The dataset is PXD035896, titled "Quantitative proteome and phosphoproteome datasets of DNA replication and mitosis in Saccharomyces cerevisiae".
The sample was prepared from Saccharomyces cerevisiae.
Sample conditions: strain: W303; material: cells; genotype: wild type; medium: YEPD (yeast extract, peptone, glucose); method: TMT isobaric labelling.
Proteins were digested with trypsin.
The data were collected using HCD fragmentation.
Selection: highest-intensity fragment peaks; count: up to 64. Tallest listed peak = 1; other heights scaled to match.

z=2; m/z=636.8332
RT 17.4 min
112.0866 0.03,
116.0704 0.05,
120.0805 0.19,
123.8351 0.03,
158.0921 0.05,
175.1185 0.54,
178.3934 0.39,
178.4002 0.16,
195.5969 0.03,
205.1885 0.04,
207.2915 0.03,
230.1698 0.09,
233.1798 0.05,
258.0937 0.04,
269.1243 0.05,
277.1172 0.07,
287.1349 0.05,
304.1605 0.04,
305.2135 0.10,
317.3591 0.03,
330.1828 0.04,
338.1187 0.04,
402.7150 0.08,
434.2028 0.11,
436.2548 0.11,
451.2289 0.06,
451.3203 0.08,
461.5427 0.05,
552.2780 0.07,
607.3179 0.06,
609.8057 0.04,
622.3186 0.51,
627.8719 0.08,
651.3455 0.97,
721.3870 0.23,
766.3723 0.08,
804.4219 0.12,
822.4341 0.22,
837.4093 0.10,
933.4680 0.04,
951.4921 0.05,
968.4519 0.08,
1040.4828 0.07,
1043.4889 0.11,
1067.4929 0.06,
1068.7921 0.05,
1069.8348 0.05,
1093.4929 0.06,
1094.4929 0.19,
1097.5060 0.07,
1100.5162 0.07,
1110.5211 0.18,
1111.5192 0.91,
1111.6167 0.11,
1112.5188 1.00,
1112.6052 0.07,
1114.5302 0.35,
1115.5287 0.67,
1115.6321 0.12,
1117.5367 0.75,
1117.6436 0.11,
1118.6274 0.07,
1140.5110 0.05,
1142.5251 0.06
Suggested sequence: [TMTpro]-MADVTFER [99%]
Calculated mass: 1271.6505 Da
Matched intensity: 35%
Cleavages seen: 7 of 7
Source protein: Vacuolar protein 8 (VAC8, P39968)
Taxon: Saccharomyces cerevisiae
Measured neutral mass: 1271.652 Da
Peak annotations: 112.0866 = R-17 immonium, 120.0805 = F immonium, 158.0921 = y1-17, 175.1185 = y1, 287.1349 = y2-17, 304.1605 = y2, 305.2135 = intact tag, 434.2028 = y3-17, 436.2548 = b1, 451.2289 = y3, 552.2780 = y4, 622.3186 = b3, 651.3455 = y5, 721.3870 = b4, 766.3723 = y6, 804.4219 = b5-18, 822.4341 = b5, 837.4093 = y7, 951.4921 = b6-18